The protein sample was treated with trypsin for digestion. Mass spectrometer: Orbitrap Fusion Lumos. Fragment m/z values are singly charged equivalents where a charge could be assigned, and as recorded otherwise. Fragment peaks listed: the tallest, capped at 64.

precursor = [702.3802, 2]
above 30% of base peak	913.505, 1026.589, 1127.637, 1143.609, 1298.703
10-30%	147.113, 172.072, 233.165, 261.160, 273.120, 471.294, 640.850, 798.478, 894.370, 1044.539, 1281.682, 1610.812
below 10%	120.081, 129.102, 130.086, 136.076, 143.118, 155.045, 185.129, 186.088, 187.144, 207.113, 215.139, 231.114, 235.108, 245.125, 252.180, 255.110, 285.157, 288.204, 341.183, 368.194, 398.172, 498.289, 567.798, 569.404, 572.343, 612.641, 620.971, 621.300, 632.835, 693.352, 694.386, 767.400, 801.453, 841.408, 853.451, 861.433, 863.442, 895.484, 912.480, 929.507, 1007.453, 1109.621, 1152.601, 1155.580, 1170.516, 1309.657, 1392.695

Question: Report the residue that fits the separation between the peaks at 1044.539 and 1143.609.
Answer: The peaks are 99.070 apart, matching valine (V) with residue mass 99.068.

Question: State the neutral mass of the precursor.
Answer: Multiplying (m/z − 1.00728) by 2 gives a neutral mass of 1402.746 Da.

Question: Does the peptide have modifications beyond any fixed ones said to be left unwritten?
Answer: No, none to report.

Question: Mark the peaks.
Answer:
120.081,F immonium
129.102,y1-H2O
130.086,y1-NH3
147.113,y1
233.165,a2
261.160,b2
471.294,y4
572.343,y5
801.453,y7
912.480,y8-NH3
929.507,y8
1044.539,y9
1143.609,y10

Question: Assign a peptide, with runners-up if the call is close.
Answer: FIVDQTQTPNLK (confidence 99%)

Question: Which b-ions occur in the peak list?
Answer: b2.

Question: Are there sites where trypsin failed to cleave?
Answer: Zero missed sites.

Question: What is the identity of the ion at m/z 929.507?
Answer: The ion y8 gives the peak at m/z 929.507; it corresponds to the last 8 residues (QTQTPNLK), charge 1+.